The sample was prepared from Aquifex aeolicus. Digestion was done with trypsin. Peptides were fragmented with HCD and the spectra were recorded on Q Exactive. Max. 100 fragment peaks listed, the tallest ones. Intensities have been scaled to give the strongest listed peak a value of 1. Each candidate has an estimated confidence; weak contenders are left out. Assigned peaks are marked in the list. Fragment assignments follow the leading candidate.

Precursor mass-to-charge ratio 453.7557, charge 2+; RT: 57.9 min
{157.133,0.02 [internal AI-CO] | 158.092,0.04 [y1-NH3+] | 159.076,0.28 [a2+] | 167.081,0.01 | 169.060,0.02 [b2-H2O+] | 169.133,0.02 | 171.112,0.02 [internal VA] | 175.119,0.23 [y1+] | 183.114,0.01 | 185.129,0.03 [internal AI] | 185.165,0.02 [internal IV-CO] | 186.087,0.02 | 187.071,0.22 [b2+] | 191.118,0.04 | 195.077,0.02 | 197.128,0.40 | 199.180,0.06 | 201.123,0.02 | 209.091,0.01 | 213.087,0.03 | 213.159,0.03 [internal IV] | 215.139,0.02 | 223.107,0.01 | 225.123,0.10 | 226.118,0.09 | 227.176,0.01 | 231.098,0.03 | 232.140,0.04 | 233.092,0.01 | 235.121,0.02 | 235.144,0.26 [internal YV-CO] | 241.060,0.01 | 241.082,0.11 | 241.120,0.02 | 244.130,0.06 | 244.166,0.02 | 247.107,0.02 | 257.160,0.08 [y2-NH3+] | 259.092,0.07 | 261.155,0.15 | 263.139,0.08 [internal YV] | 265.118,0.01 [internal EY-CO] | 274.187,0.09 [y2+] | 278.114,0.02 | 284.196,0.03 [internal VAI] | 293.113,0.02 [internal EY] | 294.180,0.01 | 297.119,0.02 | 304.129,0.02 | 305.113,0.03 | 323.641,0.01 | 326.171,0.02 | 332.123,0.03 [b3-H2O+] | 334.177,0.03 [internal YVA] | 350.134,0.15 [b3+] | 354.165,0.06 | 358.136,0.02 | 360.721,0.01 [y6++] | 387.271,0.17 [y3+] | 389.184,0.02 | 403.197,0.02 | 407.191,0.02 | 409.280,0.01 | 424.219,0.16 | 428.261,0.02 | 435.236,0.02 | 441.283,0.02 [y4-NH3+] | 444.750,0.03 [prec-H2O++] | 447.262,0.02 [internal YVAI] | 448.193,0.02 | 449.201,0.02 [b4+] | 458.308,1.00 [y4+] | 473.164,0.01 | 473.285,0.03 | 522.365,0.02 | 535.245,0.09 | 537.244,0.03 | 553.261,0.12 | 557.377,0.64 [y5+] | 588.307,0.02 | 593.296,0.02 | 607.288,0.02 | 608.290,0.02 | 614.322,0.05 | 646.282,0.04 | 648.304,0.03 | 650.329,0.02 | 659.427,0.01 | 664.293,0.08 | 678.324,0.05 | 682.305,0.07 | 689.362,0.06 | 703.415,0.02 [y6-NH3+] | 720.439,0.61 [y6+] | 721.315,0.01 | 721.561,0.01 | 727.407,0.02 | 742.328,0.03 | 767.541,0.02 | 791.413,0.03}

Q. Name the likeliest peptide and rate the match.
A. GEYVAIVR, probability 99%

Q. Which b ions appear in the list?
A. b2, b3 and b4.

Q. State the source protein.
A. Glycine--tRNA ligase beta subunit (glyS, O67898), residues 107 to 114.

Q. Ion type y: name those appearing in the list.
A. y1, y2, y3, y4, y5 and y6.

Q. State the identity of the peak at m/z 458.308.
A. For m/z 458.308, the assignment is y4+: the last 4 residues (AIVR), charge 1+.